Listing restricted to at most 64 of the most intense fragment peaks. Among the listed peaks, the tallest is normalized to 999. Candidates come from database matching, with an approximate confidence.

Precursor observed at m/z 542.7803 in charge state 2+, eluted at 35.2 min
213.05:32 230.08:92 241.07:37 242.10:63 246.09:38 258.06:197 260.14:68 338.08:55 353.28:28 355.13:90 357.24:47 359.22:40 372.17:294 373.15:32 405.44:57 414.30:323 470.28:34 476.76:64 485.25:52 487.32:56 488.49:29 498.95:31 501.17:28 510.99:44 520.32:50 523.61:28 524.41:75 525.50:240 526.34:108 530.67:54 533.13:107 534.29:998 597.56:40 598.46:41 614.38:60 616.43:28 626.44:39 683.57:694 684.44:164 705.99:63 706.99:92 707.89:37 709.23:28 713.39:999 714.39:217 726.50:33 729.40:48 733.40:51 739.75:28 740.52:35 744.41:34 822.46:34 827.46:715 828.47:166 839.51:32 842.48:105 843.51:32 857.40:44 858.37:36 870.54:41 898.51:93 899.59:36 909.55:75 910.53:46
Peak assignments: 246.09 is y2; 359.22 is y3; 487.32 is y4; 616.43 is y5; 713.39 is y6; 827.46 is y7; 414.30 is y7 2+; 898.51 is y8; 258.06 is b2; 372.17 is b3; 839.51 is b7; 470.28 is y4-NH3; 355.13 is b3-NH3; 709.23 is b6-NH3; 822.46 is b7-NH3; 230.08 is a2; 373.15 is b3 13C; 714.39 is y6 13C; 828.47 is y7 13C; 899.59 is y8 13C
Peptide call: WANPEQLAR - 0.99
Modifications: none; Elemental formula: C48H73N15O14; Precursor mass error: -0.1 ppm; Explained intensity: 46%; Neutral mass: 1083.546 Da

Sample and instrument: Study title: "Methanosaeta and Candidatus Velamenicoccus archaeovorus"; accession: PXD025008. The sample: run type: fraction series; organism: Methanosaeta and Candidatus Velamenicoccus archaeovorus (enrichment culture); material: cells; medium: methanogenic medium with limonene as carbon source; extract: 10 000 S pellet (10kS cells); fraction: gel slice 01. Proteins were proteolysed with trypsin. Which instrument and fragmentation? LTQ Orbitrap Velos and CID. Fragments were measured at unit resolution, so match them within 0.5 m/z.